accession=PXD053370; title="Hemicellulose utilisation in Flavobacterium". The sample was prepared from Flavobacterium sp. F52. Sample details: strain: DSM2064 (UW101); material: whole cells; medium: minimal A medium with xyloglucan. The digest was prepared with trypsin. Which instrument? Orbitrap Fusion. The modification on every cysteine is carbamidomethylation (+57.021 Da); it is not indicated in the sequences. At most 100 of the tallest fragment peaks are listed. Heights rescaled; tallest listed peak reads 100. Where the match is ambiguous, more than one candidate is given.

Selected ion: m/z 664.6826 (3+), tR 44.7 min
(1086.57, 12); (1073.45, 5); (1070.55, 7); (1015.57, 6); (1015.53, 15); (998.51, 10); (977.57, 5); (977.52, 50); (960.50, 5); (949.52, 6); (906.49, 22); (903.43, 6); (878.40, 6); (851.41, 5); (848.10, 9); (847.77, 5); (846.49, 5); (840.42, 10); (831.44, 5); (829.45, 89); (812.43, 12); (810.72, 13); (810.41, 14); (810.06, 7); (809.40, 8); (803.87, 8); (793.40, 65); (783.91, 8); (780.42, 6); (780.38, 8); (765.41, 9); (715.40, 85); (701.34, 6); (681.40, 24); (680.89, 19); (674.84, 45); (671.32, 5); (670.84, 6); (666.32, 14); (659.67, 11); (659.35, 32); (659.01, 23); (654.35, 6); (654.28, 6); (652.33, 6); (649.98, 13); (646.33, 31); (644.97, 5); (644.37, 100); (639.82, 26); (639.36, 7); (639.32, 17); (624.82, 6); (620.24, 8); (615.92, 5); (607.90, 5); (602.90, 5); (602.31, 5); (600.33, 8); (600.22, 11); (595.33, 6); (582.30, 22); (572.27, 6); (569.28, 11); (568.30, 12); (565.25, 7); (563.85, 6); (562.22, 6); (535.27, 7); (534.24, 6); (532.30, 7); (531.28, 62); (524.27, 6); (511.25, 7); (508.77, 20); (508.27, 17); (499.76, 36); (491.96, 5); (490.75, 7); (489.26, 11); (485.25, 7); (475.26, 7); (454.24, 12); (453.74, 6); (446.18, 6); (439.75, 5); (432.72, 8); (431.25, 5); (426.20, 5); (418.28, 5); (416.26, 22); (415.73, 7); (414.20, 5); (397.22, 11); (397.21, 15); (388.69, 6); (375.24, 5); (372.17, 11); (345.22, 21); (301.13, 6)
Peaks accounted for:
345.22	y(3) +LGR
416.26	y(4) +A
531.28	y(5) +D
644.37	y(6) +L
715.40	y(7) +A
829.45	y(8) +N
1015.53	y(9) +W
508.27	y(9)(2+)
1086.57	y(10) +A
600.33	y(11)(2+) +I
646.33	b(5)
793.40	b(6) +F
906.49	b(7) +I
453.74	b(7)(2+)
977.52	b(8) +A
489.26	b(8)(2+)
582.30	b(9)(2+) +W
639.32	b(10)(2+) +N
674.84	b(11)(2+) +A
812.43	y(8)-NH3
998.51	y(9)-NH3
499.76	y(9)-NH3(2+)
535.27	y(10)-NH3(2+)
388.69	b(6)-NH3(2+)
960.50	b(8)-NH3
666.32	b(11)-NH3(2+)
780.38	b(13)-NH3(2+)
949.52	a(8)
659.01	prec-NH3(3+)
301.13	internal WN
372.17	internal AWN
414.20	internal NALD
485.25	internal IAWN
508.77	y(9)(2+) iso1
639.82	b(10)(2+) iso1
659.35	prec-NH3(3+) iso1
ID: FRNDLFIAWNALDALGR
Match confidence: 50%
Could also be: FRNDLFLAWNALDALGR (confidence 50%)
I/L variants: identical fragment masses.
Observed mass: 1991.026 Da